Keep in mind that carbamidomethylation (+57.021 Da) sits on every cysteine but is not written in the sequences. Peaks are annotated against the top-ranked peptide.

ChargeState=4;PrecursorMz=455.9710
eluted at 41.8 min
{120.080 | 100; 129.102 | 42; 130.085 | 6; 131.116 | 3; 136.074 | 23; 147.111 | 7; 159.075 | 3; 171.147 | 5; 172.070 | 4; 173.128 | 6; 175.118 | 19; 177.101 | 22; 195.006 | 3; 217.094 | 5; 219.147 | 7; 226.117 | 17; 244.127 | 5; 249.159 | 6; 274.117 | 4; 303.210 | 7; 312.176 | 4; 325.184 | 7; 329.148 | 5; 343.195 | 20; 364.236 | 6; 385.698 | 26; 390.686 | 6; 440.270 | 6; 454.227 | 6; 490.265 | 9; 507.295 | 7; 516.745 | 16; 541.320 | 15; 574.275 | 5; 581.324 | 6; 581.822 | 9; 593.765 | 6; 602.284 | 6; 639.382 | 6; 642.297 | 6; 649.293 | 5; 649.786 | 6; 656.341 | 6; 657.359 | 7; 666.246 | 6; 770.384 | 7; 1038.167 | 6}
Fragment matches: {"147.111": "y1", "303.210": "y2", "440.270": "y3", "541.320": "y4", "656.341": "y5", "770.384": "y6", "385.698": "y6++", "516.745": "y8++", "602.284": "y10++", "244.127": "b2", "343.195": "b3", "490.265": "b4", "129.102": "y1-H2O", "130.085": "y1-NH3", "593.765": "y10-NH3++", "226.117": "b2-H2O", "325.184": "b3-H2O", "172.070": "internal GN", "120.080": "imm. F"}
Assignment: DKVFQGNFDNDTHRK - 99%
PTMs: none; Precursor error: -2.9 ppm; Share of listed intensity explained: 61%; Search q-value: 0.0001; Observed mass: 1819.855 Da

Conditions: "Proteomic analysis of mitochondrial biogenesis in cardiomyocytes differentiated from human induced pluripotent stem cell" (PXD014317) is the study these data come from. The study covers Homo sapiens and Mus musculus. The protein sample was treated with trypsin for digestion. The instrument used was Q Exactive.